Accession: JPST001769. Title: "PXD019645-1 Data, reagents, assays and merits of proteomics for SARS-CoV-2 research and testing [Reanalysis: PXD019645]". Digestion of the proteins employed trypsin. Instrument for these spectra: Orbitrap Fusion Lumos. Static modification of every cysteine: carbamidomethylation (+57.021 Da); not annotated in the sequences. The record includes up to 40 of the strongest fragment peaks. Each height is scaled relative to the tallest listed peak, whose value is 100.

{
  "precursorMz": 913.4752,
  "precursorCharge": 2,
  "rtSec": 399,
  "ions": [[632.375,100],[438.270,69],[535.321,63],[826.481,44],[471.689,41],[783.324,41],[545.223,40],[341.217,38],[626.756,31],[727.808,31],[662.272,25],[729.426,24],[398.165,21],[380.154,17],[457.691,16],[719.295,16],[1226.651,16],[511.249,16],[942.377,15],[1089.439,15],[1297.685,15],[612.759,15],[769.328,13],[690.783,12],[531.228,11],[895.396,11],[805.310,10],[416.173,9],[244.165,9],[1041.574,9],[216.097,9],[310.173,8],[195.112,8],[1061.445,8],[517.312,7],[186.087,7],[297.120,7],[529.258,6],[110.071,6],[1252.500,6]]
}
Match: EANTLAGQSQPPPPPPPK 99%
Monoisotopic mass: 1824.9370 Da
Precursor error: -0.6 ppm
Explained intensity: 54%
Order not shown by the fragments: E1-T4, G7-Q8, S9-Q10, P17-K18
Explained peaks:
ion	m/z
y6	632.375
y4	438.270
y5	535.321
y8	826.481
y3	341.217
y7	729.426
b4-H2O	398.165
y12	1226.651
b5-H2O	511.249
y13	1297.685
b4	416.173
y2	244.165
y10	1041.574
int. NT	216.097
int. PP	195.112
int. AN	186.087
b3-H2O	297.120
b5	529.258